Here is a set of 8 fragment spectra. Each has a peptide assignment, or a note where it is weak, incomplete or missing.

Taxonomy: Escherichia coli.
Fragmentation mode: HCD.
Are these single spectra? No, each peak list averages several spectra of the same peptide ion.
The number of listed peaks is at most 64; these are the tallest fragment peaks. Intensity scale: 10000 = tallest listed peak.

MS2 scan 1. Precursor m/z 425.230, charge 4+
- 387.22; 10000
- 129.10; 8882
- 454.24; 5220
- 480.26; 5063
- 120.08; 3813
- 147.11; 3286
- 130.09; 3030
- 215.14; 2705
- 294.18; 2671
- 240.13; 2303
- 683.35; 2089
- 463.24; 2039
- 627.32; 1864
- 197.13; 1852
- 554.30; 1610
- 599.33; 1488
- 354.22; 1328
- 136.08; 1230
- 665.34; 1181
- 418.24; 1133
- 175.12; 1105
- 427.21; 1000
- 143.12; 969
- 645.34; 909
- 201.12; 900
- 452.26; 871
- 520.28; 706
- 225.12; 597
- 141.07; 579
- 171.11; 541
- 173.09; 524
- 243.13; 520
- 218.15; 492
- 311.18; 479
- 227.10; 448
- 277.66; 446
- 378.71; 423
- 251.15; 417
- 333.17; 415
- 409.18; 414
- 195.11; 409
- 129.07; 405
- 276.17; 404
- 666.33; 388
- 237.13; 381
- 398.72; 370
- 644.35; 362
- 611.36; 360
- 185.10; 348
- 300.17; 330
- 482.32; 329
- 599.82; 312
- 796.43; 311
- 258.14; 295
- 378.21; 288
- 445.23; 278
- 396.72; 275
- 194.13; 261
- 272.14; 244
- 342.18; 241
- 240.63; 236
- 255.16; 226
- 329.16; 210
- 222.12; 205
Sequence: ELEKPGRDPRPEFK (0.90)
Calculated monoisotopic mass: 1696.8897 Da; Explained intensity: 68%; Protein match: Protein YhgF (yhgF, P46837); Position in protein: 621-634; Organism: Escherichia coli
Peak identities:
  120.08 imm F
  129.10 y_1-H2O
  130.09 y_1-NH3
  147.11 y_1
  215.14 a_2
  225.12 b_2-H2O
  227.10 PE internal
  240.13 EK-H2O internal
  243.13 b_2
  258.14 EK internal
  272.14 RD internal
  276.17 y_2-H2O
  294.18 y_2
  311.18 PGR internal
  329.16 GRD internal
  378.21 y_6-H2O(2+)
  378.71 y_6-NH3(2+)
  387.22 y_6(2+)
  396.72 b_7-H2O(2+)
  454.24 b_8-H2O(2+)
  463.24 b_8(2+)
  480.26 PRPE internal
  520.28 y_4
  599.82 y_10(2+)
  627.32 PRPEF internal

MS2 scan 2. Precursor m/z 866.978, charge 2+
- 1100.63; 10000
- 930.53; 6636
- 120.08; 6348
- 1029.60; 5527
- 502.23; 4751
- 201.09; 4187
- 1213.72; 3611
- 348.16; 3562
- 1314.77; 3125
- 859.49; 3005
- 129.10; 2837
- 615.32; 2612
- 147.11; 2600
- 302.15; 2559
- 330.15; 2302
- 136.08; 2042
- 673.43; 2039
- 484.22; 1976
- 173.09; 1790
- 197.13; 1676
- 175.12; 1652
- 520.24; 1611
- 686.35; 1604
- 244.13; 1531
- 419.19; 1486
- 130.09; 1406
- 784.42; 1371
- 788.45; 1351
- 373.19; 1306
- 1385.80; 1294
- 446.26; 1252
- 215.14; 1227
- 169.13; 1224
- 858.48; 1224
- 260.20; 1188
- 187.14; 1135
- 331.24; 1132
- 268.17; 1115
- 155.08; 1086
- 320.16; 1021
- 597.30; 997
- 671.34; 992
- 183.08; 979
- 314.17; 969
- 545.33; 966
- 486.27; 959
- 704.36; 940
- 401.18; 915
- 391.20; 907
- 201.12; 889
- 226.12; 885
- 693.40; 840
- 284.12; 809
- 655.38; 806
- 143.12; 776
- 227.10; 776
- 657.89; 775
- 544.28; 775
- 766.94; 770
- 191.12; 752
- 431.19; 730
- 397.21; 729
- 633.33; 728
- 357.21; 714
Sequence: EAFATIAVAADKVDALK (0.99)
Calculated monoisotopic mass: 1731.9407 Da; Explained intensity: 77%
Peak identities:
  120.08 imm F
  129.10 y_1-H2O
  130.09 y_1-NH3
  147.11 y_1
  173.09 a_2
  183.08 b_2-H2O
  187.14 TI-CO internal
  197.13 TI-H2O internal
  201.09 b_2
  215.14 TI internal
  244.13 DK internal
  260.20 y_2
  320.16 a_3
  330.15 b_3-H2O
  331.24 y_3
  348.16 b_3
  357.21 ATIA internal
  391.20 a_4
  401.18 b_4-H2O
  419.19 b_4
  446.26 y_4
  502.23 b_5-H2O
  520.24 b_5
  545.33 y_5
  615.32 b_6-H2O
  633.33 b_6
  657.89 y_13(2+)
  673.43 y_6
  686.35 b_7-H2O
  693.40 y_14(2+)
  704.36 b_7
  766.94 y_15(2+)
  788.45 y_7
  859.49 y_8
  930.53 y_9
  1029.60 y_10
  1100.63 y_11
  1213.72 y_12
  1314.77 y_13
  1385.80 y_14

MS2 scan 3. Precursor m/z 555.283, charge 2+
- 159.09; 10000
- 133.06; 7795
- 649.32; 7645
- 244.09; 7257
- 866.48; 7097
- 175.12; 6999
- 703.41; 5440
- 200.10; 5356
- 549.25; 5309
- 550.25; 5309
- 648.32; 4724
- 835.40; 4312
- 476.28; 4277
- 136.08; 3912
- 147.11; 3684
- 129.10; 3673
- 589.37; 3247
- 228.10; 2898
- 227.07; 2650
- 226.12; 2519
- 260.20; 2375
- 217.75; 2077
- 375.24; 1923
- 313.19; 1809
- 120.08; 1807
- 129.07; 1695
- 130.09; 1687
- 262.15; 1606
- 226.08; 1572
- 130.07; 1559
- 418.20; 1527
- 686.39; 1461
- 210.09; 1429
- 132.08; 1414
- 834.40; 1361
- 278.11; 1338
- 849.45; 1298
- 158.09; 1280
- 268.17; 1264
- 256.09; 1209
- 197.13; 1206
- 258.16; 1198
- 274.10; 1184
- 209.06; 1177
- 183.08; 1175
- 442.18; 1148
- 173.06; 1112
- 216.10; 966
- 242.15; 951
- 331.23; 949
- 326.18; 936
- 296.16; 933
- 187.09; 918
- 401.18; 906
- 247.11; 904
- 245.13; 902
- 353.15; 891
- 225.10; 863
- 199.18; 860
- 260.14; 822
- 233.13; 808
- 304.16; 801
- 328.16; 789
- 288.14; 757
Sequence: DQYNLTLSR (0.99)
Calculated monoisotopic mass: 1108.5513 Da; Explained intensity: 33%; Protein match: Endonuclease-1 (endA, P25736); Position in protein: 181-189; Organism: Escherichia coli
Peak identities:
  136.08 imm Y
  158.09 y_1-NH3
  175.12 y_1
  216.10 a_2
  226.08 b_2-H2O
  227.07 b_2-NH3
  244.09 b_2
  245.13 y_2-NH3
  262.15 y_2
  375.24 y_3
  476.28 y_4
  589.37 y_5
  686.39 y_6-NH3
  703.41 y_6
  849.45 y_7-NH3
  866.48 y_7

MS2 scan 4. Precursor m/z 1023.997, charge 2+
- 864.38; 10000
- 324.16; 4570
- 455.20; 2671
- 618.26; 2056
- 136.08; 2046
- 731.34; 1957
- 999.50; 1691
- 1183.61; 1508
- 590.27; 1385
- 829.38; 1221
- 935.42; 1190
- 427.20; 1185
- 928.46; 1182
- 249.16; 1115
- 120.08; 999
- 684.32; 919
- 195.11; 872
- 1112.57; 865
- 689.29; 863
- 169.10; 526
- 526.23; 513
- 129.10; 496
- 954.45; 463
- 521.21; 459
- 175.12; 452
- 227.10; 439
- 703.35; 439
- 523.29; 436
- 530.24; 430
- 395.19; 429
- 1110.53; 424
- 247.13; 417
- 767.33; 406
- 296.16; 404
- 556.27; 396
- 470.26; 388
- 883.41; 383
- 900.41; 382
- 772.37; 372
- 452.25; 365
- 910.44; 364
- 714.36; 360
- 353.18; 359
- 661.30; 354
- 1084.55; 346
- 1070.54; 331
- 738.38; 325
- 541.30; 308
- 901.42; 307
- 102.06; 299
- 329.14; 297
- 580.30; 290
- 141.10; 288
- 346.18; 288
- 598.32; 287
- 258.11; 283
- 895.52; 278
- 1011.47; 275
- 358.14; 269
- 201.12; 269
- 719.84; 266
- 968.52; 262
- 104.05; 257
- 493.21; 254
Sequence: ELAGVAGC[+57.0215]AVAIAPPEMYID (0.99)
Calculated monoisotopic mass: 2045.9802 Da; Explained intensity: 71%; Protein match: Triosephosphate isomerase (tpiA, P0A858); Position in protein: 29-48; Organism: Escherichia coli
Peak identities:
  102.06 a_1
  104.05 imm M
  136.08 imm Y
  141.10 AP-CO internal
  169.10 AP internal
  195.11 PP internal
  227.10 PE internal
  247.13 y_2
  296.16 b_3-H2O
  324.16 PPE internal
  353.18 b_4-H2O
  358.14 PEM internal
  395.19 APPE internal
  452.25 b_5-H2O
  455.20 PPEM internal
  470.26 b_5
  521.21 PEMY internal
  523.29 b_6-H2O
  541.30 b_6
  580.30 b_7-H2O
  598.32 b_7
  618.26 PPEMY internal
  731.34 PPEMYI internal
  767.33 y_6
  829.38 b_9
  864.38 y_7
  910.44 b_10-H2O
  928.46 b_10
  935.42 y_8
  999.50 b_11
  1112.57 b_12
  1183.61 b_13

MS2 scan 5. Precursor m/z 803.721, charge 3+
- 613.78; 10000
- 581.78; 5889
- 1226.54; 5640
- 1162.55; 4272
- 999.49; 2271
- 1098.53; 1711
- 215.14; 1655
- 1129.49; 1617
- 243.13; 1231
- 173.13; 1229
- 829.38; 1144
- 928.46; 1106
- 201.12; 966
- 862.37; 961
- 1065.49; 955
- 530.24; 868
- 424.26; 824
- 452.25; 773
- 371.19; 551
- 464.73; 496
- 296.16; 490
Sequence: ELAGVAGC[+57.0215]AVAIAPPEM[+15.9949]YIDM[+15.9949]AK (0.90)
Calculated monoisotopic mass: 2408.1426 Da; Explained intensity: 86%; Protein match: Triosephosphate isomerase (tpiA, P0A858); Position in protein: 29-51; Organism: Escherichia coli
Peak identities:
  201.12 y_2-NH3
  215.14 a_2
  243.13 b_2
  296.16 b_3-H2O
  371.19 b_4
  452.25 b_5-H2O
  581.78 y_10-CH4SO(2+)
  613.78 y_10(2+)
  829.38 b_9
  928.46 b_10
  999.49 b_11
  1065.49 y_9-CH4SO
  1129.49 y_9
  1162.55 y_10-CH4SO
  1226.54 y_10

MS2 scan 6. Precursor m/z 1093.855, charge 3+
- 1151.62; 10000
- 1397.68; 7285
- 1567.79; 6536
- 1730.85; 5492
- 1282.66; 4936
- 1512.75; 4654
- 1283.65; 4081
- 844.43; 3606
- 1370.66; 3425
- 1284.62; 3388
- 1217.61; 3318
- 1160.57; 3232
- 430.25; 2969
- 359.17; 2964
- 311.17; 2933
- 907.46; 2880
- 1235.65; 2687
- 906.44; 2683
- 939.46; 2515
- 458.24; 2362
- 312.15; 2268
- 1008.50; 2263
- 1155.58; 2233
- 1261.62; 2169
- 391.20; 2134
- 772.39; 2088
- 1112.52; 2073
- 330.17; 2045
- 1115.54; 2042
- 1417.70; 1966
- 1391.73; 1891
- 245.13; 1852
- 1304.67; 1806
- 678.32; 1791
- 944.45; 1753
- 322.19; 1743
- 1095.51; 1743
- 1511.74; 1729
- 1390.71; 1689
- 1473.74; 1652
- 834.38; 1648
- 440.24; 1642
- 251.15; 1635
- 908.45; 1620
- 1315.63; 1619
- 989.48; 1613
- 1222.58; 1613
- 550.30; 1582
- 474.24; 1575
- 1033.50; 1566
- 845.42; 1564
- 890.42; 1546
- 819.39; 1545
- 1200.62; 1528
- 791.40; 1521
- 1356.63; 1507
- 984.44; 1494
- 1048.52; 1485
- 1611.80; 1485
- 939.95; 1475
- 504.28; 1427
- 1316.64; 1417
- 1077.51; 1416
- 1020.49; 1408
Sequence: EAEGSHIM[+15.9949]LGAQN[+0.9840]VDLNLSGAFTGETSAAMLK (0.55); EAEGSHIM[+15.9949]LGAQNVDLN[+0.9840]LSGAFTGETSAAMLK (0.35)
The site of the modification is ambiguous.
Protein match: Triosephosphate isomerase (tpiA, P0A858); Position in protein: 53-84; Organism: Escherichia coli
Peak identities, assuming the first:
  678.32 b_13(2+)
  890.42 y_9-NH3
  907.46 y_9
  908.45 y_9+i
  984.44 b_9
  1008.50 y_10
  1020.49 y_20(2+)
  1048.52 b_11-CH4SO
  1112.52 b_11
  1155.58 y_11
  1222.58 b_12-H2O
  1283.65 y_13
  1370.66 y_14

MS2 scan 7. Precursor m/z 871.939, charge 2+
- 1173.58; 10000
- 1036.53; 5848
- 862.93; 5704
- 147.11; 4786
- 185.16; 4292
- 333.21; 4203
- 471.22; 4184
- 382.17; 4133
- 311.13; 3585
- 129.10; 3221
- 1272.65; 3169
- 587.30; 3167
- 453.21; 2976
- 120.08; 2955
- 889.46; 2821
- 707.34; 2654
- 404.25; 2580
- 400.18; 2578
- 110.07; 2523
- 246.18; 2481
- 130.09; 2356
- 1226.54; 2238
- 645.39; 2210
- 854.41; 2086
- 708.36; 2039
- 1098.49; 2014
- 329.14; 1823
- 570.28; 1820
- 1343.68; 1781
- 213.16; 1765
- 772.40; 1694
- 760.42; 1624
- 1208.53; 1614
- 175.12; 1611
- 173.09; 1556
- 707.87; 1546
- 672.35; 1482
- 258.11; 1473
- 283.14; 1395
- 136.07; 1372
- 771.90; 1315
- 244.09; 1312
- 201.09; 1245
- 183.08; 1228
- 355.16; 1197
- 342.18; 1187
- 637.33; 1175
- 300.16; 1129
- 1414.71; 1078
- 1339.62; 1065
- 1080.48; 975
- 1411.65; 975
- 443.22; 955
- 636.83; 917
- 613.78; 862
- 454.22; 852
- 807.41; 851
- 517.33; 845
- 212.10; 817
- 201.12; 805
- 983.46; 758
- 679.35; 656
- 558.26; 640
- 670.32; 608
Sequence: EAGAAAVHFEDQLASVK (0.99)
Calculated monoisotopic mass: 1741.8635 Da; Explained intensity: 87%; Protein match: Isocitrate lyase (aceA, P0A9G6); Position in protein: 177-193; Organism: Escherichia coli
Peak identities:
  110.07 imm H
  120.08 imm F
  129.10 y_1-H2O
  130.09 y_1-NH3
  147.11 y_1
  173.09 a_2
  183.08 b_2-H2O
  201.09 b_2
  244.09 DQ internal
  246.18 y_2
  258.11 b_3
  311.13 b_4-H2O
  329.14 b_4
  333.21 y_3
  382.17 b_5-H2O
  400.18 b_5
  404.25 y_4
  443.22 a_6
  453.21 b_6-H2O
  471.22 b_6
  517.33 y_5
  570.28 b_7
  587.30 y_10(2+)
  613.78 b_12(2+)
  636.83 y_11(2+)
  637.33 y_11(2+)+i
  645.39 y_6
  670.32 b_13(2+)
  672.35 y_12(2+)
  679.35 a_8
  707.34 b_8
  707.87 y_13(2+)
  708.36 b_8+i
  760.42 y_7
  771.90 y_15(2+)
  772.40 y_15(2+)+i
  807.41 y_16(2+)
  854.41 b_9
  862.93 prec-H2O(2+)
  889.46 y_8
  983.46 b_10
  1036.53 y_9
  1080.48 b_11-H2O
  1098.49 b_11
  1173.58 y_10
  1208.53 b_12-H2O
  1226.54 b_12
  1272.65 y_11
  1339.62 b_13
  1343.68 y_12
  1414.71 y_13

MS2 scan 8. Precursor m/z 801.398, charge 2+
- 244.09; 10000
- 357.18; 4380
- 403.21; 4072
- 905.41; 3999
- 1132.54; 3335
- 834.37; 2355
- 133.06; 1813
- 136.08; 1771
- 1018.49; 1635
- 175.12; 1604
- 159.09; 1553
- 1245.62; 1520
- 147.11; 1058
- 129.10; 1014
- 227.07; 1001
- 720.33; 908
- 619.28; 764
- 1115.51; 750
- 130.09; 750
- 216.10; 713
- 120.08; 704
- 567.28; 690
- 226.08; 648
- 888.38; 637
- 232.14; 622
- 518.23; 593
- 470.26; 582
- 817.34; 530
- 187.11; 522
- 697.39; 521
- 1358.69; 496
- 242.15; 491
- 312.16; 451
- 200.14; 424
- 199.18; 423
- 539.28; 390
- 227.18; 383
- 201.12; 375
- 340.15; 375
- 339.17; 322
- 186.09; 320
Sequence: DQLLNLANTTDGNGR (0.99)
Calculated monoisotopic mass: 1600.7805 Da; Explained intensity: 80%; Protein match: Flagellar hook-associated protein 3 (flgL, P29744); Position in protein: 119-133; Organism: Escherichia coli
Peak identities:
  175.12 y_1
  186.09 AN internal
  199.18 LL-CO internal
  216.10 a_2
  226.08 b_2-H2O
  227.07 b_2-NH3
  227.18 LL internal
  232.14 y_2
  242.15 QL internal
  244.09 b_2
  339.17 b_3-H2O
  340.15 b_3-NH3
  357.18 b_3
  403.21 y_4
  470.26 b_4
  518.23 y_5
  567.28 b_5-NH3
  619.28 y_6
  697.39 b_6
  720.33 y_7
  817.34 y_8-NH3
  834.37 y_8
  888.38 y_9-NH3
  905.41 y_9
  1018.49 y_10
  1115.51 y_11-NH3
  1132.54 y_11
  1245.62 y_12